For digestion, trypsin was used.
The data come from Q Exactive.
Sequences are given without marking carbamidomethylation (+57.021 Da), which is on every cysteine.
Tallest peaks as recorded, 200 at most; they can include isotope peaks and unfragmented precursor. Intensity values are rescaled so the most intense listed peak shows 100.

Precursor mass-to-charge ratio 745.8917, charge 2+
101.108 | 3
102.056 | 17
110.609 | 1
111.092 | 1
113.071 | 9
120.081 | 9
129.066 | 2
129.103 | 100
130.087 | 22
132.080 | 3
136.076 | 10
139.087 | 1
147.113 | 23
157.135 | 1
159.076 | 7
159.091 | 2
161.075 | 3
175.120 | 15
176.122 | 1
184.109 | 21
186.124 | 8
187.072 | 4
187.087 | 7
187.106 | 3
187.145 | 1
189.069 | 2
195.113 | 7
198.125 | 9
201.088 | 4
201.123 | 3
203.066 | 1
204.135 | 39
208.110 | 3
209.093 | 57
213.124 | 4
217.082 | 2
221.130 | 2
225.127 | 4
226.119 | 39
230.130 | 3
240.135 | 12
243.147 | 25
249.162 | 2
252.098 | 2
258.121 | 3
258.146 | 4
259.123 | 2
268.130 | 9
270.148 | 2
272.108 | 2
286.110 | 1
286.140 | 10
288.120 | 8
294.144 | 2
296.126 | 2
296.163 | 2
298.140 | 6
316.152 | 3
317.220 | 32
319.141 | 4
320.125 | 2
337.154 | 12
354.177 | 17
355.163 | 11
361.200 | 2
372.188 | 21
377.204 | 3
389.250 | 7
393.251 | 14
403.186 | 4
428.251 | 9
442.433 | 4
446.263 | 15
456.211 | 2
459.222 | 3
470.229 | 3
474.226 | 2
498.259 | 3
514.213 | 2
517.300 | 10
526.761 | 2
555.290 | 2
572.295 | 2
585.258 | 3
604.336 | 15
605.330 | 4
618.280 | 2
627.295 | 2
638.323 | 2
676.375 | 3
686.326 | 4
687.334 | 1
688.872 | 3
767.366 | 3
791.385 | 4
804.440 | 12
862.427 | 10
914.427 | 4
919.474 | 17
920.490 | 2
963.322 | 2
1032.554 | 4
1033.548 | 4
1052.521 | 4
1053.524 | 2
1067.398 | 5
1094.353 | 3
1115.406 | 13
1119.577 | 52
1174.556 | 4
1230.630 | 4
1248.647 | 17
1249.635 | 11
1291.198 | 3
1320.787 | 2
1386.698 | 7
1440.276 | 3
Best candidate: NKESIDSLSAELGK 0.99
Molecular formula: C62H107N17O25
Monoisotopic mass: 1489.7624 Da
Error: +4.3 ppm
Explained intensity: 60%
Bond coverage: 12 of 13
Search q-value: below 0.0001
From protein: Methyl-accepting chemotaxis protein signaling domain protein (TPHV1_310010, A0A0B7H0D0)
Residues the ladder does not order: S7-L8
Peak identities: 147.113 = y1 +K | 204.135 = y2 +G | 317.220 = y3 +L | 446.263 = y4 +E | 517.300 = y5 +A | 604.336 = y6 +S | 804.440 = y8 +SL | 919.474 = y9 +D | 1032.554 = y10 +I | 1119.577 = y11 +S | 1248.647 = y12 +E | 688.872 = y13^2 +K | 243.147 = b2 +NK | 372.188 = b3 +E | 459.222 = b4 +S | 572.295 = b5 +I | 1174.556 = b11 | 129.103 = y1-H2O | 130.087 = y1-NH3 | 186.124 = y2-H2O | 187.106 = y2-NH3 | 428.251 = y4-H2O | 1230.630 = y12-H2O | 226.119 = b2-NH3 | 354.177 = b3-H2O | 355.163 = b3-NH3 | 555.290 = b5-NH3 | 159.076 = int. SA | 201.088 = int. AE | 201.123 = int. SI | 203.066 = int. DS | 217.082 = int. ES | 240.135 = int. KE-H2O | 258.146 = int. KE | 288.120 = int. SAE | 298.140 = int. SID-H2O | 316.152 = int. SID | 403.186 = int. SIDS | 101.108 = Imm-K | 102.056 = Imm-E